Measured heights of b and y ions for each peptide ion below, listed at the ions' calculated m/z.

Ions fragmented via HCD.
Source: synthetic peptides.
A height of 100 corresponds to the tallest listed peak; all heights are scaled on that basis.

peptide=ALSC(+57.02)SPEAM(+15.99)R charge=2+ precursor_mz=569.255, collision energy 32
175.119	7	y(1)
185.128	54	b(2)
272.160	15	b(3)
310.147	15	y(5) 2+
322.154	3	y(2)
353.663	6	y(6) 2+
393.191	13	y(3)
432.191	1	b(4)
433.678	8	y(7) 2+
477.194	5	y(8) 2+
519.223	1	b(5)
522.234	6	y(4)
533.736	2	y(9) 2+
619.287	100	y(5)
706.319	77	y(6)
866.349	28	y(7)
953.382	71	y(8)

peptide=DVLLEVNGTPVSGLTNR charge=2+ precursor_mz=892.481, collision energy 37
175.119	19	y(1)
215.103	94	b(2)
289.162	5	y(2)
328.187	100	b(3)
390.210	10	y(3)
422.238	2	y(8) 2+
441.271	22	b(4)
503.294	3	y(4)
560.315	10	y(5)
570.313	14	b(5)
647.347	24	y(6)
669.382	3	b(6)
746.416	4	y(7)
783.425	3	b(7)
843.468	98	y(8)
944.516	12	y(9)
1001.537	40	y(10)
1115.580	61	y(11)
1214.649	35	y(12)
1343.691	19	y(13)
1456.775	2	y(14)

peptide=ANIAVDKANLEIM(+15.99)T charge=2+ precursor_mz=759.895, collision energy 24
120.066	2	y(1)
186.087	44	b(2)
267.101	100	y(2)
299.171	42	b(3)
370.208	29	b(4)
380.185	42	y(3)
449.243	2	b(9) 2+
469.277	17	b(5)
505.785	4	b(10) 2+
509.228	6	y(4)
570.306	29	b(11) 2+
584.304	6	b(6)
622.312	4	y(5)
626.848	15	b(12) 2+
667.355	3	y(12) 2+
700.366	19	b(13) 2+
712.399	6	b(7)
736.355	4	y(6)
783.436	10	b(8)
807.392	2	y(7)
897.479	11	b(9)
935.487	4	y(8)
1010.563	23	b(10)
1050.514	23	y(9)
1139.605	47	b(11)
1149.582	24	y(10)
1220.619	23	y(11)
1252.690	46	b(12)
1333.703	2	y(12)

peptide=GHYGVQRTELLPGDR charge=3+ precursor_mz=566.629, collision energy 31
175.119	11	y(1)
195.088	60	b(2)
222.614	2	y(4) 2+
358.151	14	b(3)
399.704	1	b(7) 2+
415.172	2	b(4)
444.220	13	y(4)
514.749	4	b(9) 2+
528.793	1	y(9) 2+
557.304	5	y(5)
571.291	6	b(10) 2+
592.823	5	y(10) 2+
627.833	4	b(11) 2+
642.357	4	y(11) 2+
670.388	3	y(6)
670.868	54	y(12) 2+
752.399	100	y(13) 2+
762.384	2	b(14) 2+
799.431	1	y(7)
900.479	2	y(8)

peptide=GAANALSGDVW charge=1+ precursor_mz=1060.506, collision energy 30
200.103	12	b(3)
205.097	16	y(1)
304.166	14	y(2)
314.146	47	b(4)
385.183	100	b(5)
498.267	45	b(6)
585.299	22	b(7)
642.321	7	b(8)
676.330	7	y(6)
747.367	6	y(7)
757.348	26	b(9)
856.416	20	b(10)

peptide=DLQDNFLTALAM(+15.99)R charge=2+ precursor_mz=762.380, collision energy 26
175.119	8	y(1)
229.118	21	b(2)
322.154	16	y(2)
357.177	18	b(3)
393.191	55	y(3)
472.204	12	b(4)
506.276	42	y(4)
577.313	49	y(5)
586.247	10	b(5)
648.324	36	y(11) 2+
678.360	100	y(6)
704.866	3	y(12) 2+
733.315	35	b(6)
791.444	92	y(7)
846.399	11	b(7)
938.513	38	y(8)
947.447	5	b(8)
1018.484	5	b(9)
1052.556	27	y(9)
1131.568	5	b(10)
1167.583	61	y(10)
1202.605	2	b(11)
1295.641	10	y(11)

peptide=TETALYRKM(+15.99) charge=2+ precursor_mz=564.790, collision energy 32
166.053	35	y(1)
231.098	86	b(2)
294.148	7	y(2)
332.145	21	b(3)
363.702	10	y(5) 2+
399.221	10	y(6) 2+
403.182	9	b(4)
449.744	55	y(7) 2+
450.249	32	y(3)
482.267	6	b(8) 2+
514.266	9	y(8) 2+
613.313	57	y(4)
726.397	52	y(5)
797.434	52	y(6)
898.482	100	y(7)
963.526	7	b(8)

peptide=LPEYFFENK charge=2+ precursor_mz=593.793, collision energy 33
147.113	6	y(1)
211.144	11	b(2)
261.156	23	y(2)
340.187	6	b(3)
503.250	2	b(4)
537.251	100	y(8) 2+
650.318	2	b(5)
684.335	19	y(5)
847.398	35	y(6)
976.441	27	y(7)
1073.494	14	y(8)

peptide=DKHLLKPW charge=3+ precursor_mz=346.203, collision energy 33
191.098	10	b(3) 2+
205.097	9	y(1)
244.129	7	b(2)
302.150	100	y(2)
328.710	1	y(5) 2+
368.229	3	b(6) 2+
381.188	13	b(3)
397.240	8	y(6) 2+
430.245	16	y(3)
461.287	2	y(7) 2+
494.272	10	b(4)
543.329	7	y(4)
607.356	4	b(5)
656.413	2	y(5)

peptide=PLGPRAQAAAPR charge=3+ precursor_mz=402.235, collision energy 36
175.119	19	y(1)
211.144	6	b(2)
268.166	2	b(3)
272.172	14	y(2)
343.209	7	y(3)
360.711	1	b(7) 2+
414.246	15	y(4)
420.744	1	y(8) 2+
469.270	14	y(9) 2+
485.283	20	y(5)
497.781	100	y(10) 2+
554.323	82	y(11) 2+
613.342	17	y(6)
684.379	37	y(7)
720.415	1	b(7)
791.452	2	b(8)
933.526	1	b(10)